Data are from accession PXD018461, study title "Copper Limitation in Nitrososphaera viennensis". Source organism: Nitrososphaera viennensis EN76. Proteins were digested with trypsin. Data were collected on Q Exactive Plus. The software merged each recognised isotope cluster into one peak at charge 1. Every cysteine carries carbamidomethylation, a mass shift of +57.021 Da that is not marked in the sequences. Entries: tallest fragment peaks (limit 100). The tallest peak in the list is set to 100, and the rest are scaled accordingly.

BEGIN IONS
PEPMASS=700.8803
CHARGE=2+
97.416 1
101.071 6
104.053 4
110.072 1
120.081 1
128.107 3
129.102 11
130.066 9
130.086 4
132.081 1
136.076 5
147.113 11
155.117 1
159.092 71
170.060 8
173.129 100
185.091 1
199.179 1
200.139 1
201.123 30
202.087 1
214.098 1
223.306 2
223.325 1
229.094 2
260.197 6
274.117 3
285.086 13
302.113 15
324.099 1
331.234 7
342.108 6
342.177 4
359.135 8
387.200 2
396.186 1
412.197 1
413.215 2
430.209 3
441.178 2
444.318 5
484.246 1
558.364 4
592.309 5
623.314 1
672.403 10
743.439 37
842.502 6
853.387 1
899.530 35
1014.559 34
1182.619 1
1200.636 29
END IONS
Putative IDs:
- TVWDGVANNLALK (confidence 0.99)
Mods: none
Calculated mass: 1399.7460 Da
Mass error: +0.1 ppm
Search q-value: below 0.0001
Source protein: EVE domain-containing protein (NVIE_027790, A0A060HUE9)
Position in protein: 28-40
Protein's organism: Nitrososphaera viennensis
Measured neutral mass: 1399.746 Da
Order not fixed by the main ion series: T1-V2
Peak assignments:
y(1)-H2O	129.102
y(1)-NH3	130.086
y(1)	147.113
imm(W)	159.092
a(2)	173.129
b(2)	201.123
internal-NN	229.094
y(2)	260.197
internal-WD-CO	274.117
internal-WD	302.113
y(3)	331.234
internal-NNL	342.177
internal-WDG	359.135
b(3)	387.200
internal-ANNL	413.215
y(4)	444.318
y(5)	558.364
y(11)-NH3^2	592.309
y(6)	672.403
y(7)	743.439
y(8)	842.502
y(9)	899.530
y(10)	1014.559
y(11)-H2O	1182.619
y(11)	1200.636